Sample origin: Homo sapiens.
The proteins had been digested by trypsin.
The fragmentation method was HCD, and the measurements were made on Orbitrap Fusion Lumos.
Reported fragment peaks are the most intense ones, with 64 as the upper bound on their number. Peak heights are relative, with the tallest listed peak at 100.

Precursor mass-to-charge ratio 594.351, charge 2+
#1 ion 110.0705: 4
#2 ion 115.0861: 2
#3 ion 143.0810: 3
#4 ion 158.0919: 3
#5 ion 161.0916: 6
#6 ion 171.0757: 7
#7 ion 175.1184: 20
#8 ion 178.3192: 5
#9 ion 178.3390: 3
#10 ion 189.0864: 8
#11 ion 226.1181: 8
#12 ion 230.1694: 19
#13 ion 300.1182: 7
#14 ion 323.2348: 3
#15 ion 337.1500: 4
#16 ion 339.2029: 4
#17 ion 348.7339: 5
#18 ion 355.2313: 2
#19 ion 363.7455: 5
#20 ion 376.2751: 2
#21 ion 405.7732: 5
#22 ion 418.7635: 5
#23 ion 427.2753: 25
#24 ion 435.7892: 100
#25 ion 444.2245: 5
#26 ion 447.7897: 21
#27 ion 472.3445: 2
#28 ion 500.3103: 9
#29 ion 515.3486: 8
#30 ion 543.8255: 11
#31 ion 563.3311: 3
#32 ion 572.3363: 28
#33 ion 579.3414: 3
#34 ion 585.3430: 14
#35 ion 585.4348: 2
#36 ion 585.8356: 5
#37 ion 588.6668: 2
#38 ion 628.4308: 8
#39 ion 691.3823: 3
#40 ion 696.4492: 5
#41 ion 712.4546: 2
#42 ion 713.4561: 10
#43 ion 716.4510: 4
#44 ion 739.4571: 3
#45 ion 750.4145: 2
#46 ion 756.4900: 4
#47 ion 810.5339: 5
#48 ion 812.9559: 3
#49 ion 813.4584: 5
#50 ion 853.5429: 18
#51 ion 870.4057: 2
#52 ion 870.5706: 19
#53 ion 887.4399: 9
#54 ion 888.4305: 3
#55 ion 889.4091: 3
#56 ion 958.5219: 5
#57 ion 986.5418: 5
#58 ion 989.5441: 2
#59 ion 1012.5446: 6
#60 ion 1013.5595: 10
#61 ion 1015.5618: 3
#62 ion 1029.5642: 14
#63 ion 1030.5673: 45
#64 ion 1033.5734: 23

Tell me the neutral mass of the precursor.
1186.687 Da. Working: subtract the proton mass 1.00728 from the m/z, then multiply by 2.

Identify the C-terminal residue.
R = arginine.

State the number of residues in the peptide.
Number of residues: 8.

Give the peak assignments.
| m/z | ion |
|---|---|
| 175.12 | y(1) |
| 870.57 | y(5) |
| 435.79 | y(5)(2+) |
| 500.31 | y(6)(2+) |
| 543.83 | y(7)(2+) |
| 189.09 | b(2) |
| 158.09 | y(1)-NH3 |
| 515.35 | y(2)-NH3 |
| 628.43 | y(3)-NH3 |
| 756.49 | y(4)-NH3 |
| 853.54 | y(5)-NH3 |
| 427.28 | y(5)-NH3(2+) |
| 171.08 | b(2)-H2O |
| 300.12 | b(3)-H2O |
| 161.09 | a(2) |
| 585.34 | prec-H2O(2+) |
| 585.84 | prec-NH3(2+) |
| 226.12 | int PQ |
| 339.20 | int PQL |
| 230.17 | tag ion |

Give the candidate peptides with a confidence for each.
TSEPQLK(+229.16)R (0.95)

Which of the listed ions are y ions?
y1, y5, y6 and y7.